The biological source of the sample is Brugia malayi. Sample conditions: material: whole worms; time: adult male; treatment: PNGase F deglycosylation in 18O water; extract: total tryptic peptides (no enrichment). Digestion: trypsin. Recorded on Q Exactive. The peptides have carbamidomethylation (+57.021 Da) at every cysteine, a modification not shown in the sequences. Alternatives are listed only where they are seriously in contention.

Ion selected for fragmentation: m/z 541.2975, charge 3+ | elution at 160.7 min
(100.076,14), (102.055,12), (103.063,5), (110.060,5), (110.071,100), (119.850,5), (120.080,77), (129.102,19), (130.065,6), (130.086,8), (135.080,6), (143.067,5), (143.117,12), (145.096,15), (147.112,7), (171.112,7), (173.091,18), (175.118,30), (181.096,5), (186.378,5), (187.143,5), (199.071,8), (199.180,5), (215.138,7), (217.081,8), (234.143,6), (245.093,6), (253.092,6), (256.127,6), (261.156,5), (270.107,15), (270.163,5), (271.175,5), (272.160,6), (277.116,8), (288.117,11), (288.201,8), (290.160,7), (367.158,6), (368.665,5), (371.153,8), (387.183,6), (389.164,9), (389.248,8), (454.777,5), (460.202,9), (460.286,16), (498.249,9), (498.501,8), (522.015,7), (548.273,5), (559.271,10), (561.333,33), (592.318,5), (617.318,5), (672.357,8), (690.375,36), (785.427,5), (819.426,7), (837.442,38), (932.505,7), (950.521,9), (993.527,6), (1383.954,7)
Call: ATDTAVLLFETATLR, 0.99
Modified residues: none | Calculated mass: 1620.8723 Da | Backbone bonds with an ion: 13 of 14 | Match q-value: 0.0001 | Organism: Brugia malayi | Observed mass: 1620.871 Da | Order taken from the database: A1-T2
Labelled peaks:
102.055,E immonium
120.080,F immonium
143.117,int. AV-CO
145.096,a2
171.112,int. AV
173.091,b2
175.118,y1
187.143,int. TL-CO
199.071,int. TD-H2O
215.138,int. TL
217.081,int. TD
261.156,int. LF
270.107,b3-H2O
271.175,y2-NH3
272.160,int. TAV
277.116,int. FE
288.117,b3
288.201,y2
371.153,b4-H2O
387.183,int. DTAV
389.164,b4
389.248,y3
460.202,b5
460.286,y4
559.271,b6
561.333,y5
672.357,b7
690.375,y6
819.426,y7-H2O
837.442,y7
932.505,b9
950.521,y8